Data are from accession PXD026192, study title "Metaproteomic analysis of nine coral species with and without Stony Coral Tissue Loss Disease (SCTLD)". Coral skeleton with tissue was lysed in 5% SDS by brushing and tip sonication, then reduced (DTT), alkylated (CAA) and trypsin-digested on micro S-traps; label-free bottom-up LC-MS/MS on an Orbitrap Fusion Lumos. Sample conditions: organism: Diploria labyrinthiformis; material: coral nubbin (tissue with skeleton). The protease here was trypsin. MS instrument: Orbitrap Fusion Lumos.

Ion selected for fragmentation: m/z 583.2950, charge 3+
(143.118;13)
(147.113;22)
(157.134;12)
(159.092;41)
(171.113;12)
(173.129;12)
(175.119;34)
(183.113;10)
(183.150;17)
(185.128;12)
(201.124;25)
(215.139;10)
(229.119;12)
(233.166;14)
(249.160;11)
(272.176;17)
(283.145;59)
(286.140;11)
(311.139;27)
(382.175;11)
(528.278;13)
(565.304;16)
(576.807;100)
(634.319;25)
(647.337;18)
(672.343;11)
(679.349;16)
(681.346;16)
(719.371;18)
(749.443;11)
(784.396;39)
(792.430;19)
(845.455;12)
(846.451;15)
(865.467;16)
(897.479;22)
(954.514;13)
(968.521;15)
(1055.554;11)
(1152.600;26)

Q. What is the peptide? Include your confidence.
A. FYAVDPSALHEEITR
Certainty: very high

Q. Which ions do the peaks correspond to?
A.
143.12: internal AV-CO
157.13: internal AL-CO
171.11: internal AV
175.12: y1
185.13: internal AL
215.14: internal IT
283.15: a2
286.14: internal AVD
311.14: b2
382.18: b3
528.28: y9(2+)
576.81: y10(2+)
634.32: y11(2+)
647.34: y5
719.37: y13(2+)
784.40: y6
897.48: y7
968.52: y8
1055.55: y9
1152.60: y10

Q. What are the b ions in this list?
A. b2 and b3.